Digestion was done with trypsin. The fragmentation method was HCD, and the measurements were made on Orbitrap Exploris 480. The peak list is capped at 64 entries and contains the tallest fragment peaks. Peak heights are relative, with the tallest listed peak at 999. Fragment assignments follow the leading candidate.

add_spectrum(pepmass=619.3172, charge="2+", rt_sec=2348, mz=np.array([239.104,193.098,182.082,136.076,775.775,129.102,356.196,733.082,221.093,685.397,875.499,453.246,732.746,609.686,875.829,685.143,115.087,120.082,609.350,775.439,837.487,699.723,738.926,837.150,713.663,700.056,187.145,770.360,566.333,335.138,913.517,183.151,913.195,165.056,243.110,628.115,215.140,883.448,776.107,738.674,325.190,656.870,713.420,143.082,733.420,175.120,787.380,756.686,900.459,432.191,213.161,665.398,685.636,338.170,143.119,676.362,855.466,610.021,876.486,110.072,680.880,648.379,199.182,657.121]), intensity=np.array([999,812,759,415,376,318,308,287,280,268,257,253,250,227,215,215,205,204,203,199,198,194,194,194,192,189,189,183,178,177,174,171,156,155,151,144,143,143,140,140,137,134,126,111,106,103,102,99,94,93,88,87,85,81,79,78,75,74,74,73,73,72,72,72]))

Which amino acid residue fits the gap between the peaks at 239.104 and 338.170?
Here the gap is 99.066, a match for valine (V) with its residue mass of 99.068.

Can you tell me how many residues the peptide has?
Residue count: 11.

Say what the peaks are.
136.076 (Imm-Y) | 182.082 (y1) | 193.098 (a2) | 221.093 (b2) | 239.104 (y2) | 325.190 (int(NPI)) | 335.138 (b3) | 338.170 (y3) | 356.196 (int(INQ)) | 432.191 (b4) | 453.246 (int(PINQ)) | 566.333 (int(PINQL)) | 665.398 (int(PINQLV)) | 770.360 (b7-NH3) | 787.380 (b7) | 883.448 (b8-NH3) | 900.459 (b8)

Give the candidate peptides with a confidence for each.
1) GYNPINQLVGY	high, 99%

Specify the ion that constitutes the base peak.
Ion y2 is the peak at m/z 239.104: the last 2 residues (GY), charge 1+.

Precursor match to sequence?
The m/z should be 619.3142 in theory, so the error is +4.8 ppm.

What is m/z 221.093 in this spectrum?
At m/z 221.093 the ion is b2, which denotes the first 2 residues (GY), charge 1+.